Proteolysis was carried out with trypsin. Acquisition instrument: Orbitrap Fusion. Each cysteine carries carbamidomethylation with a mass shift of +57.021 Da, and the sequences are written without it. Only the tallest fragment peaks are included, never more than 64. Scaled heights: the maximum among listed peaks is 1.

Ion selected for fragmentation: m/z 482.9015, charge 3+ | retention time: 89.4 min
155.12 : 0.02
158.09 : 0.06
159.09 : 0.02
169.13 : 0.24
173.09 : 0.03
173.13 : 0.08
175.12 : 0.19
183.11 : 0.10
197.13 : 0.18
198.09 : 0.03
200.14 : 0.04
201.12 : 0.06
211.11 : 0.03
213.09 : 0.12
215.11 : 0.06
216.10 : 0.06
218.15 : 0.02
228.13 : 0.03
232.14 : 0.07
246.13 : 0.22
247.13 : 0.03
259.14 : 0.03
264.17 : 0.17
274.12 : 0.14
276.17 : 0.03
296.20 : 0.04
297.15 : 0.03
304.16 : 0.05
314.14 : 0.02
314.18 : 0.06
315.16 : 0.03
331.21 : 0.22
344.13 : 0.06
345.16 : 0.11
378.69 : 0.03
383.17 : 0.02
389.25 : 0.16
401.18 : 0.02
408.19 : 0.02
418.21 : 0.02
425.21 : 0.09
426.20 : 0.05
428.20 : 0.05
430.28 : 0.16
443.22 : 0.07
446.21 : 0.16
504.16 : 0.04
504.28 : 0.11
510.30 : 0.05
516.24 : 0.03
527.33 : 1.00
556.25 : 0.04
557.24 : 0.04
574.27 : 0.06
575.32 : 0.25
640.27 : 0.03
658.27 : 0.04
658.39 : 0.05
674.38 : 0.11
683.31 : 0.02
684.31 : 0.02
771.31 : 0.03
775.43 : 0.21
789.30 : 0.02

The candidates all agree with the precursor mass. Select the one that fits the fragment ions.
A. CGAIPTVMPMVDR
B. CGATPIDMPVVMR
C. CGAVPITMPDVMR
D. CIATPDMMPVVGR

Option D.

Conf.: secure
Identified fragments: 158.09 (y1-17); 169.13 (int(PV-28)); 173.09 (int(AT)); 175.12 (y1); 197.13 (int(PV)); 213.09 (int(PD)); 215.11 (y2-17); 232.14 (y2); 246.13 (a2); 264.17 (y5^2); 274.12 (b2); 296.20 (int(PVV)); 314.14 (int(TPD)); 314.18 (y3-17); 331.21 (y3); 344.13 (int(PDM)); 345.16 (b3); 418.21 (a4); 428.20 (b4-18); 430.28 (y4); 446.21 (b4); 510.30 (y5-17); 527.33 (y5); 640.27 (b6-18); 771.31 (b7-18)
Another precursor seems to contribute: QVSQMVTVADLTR/3 at m/z 483.26, with 228.13 (b2); 276.17 (y2); 315.16 (b3); 389.25 (y3); 443.22 (b4); 504.28 (y4); 574.27 (b5); 575.32 (y5); 674.38 (y6); 775.43 (y7)